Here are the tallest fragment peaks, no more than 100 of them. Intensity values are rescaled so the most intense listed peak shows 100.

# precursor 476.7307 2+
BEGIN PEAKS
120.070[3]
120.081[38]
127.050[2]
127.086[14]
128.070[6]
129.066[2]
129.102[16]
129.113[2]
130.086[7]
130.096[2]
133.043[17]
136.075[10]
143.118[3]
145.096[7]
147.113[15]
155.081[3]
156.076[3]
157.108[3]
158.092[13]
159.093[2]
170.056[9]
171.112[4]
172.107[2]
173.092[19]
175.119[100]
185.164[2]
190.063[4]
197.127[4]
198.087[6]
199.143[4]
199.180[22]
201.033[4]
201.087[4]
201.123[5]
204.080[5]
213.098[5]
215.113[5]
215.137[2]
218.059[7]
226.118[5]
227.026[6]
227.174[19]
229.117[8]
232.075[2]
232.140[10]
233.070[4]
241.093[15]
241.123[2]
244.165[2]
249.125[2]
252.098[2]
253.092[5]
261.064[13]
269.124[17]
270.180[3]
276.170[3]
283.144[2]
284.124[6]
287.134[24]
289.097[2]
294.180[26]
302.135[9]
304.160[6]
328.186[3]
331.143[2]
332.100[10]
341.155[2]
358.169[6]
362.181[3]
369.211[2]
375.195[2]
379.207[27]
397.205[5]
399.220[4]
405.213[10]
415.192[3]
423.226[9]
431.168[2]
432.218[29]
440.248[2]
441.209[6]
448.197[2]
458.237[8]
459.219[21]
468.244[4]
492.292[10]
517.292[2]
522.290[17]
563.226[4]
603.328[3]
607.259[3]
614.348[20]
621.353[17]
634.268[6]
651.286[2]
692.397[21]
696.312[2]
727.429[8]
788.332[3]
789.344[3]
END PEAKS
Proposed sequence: [+43.0058]-GC[+57.0215]AVVEFK (strong)
Modifications: carbamylation on the N-terminus and carbamidomethylation on C2
Molecular formula: C41H65N11O13S
Error: -1.6 ppm
Intensity explained: 28%
Organism: Homo sapiens
Precursor neutral mass: 951.447 Da
Order not fixed by the main ion series: G1-C2
Fragment matches: 120.081 imm. F; 294.180 y2; 692.397 y6; 621.353 y5; 133.043 imm. C(cam); 522.290 y4; 129.102 y1-H2O; 147.113 y1; 261.064 b2; 332.100 b3; 405.213 y3-H2O; 423.226 y3; 130.086 y1-NH3; 233.070 a2; 399.220 int AVVE; 328.186 int VVE; 276.170 y2-H2O; 270.180 int AVV; 788.332 b7-H2O; 431.168 b4; 331.143 int C[+57.0215]AV

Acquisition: The sample under study is from Homo sapiens. The sample: strain: HepG2-NTCP-K7; material: cell extract; time: 5 min; extract: streptavidin bead pull-down, urea elution. Protein cleavage by trypsin. Mass spectrometer Orbitrap Exploris 480, fragmentation HCD.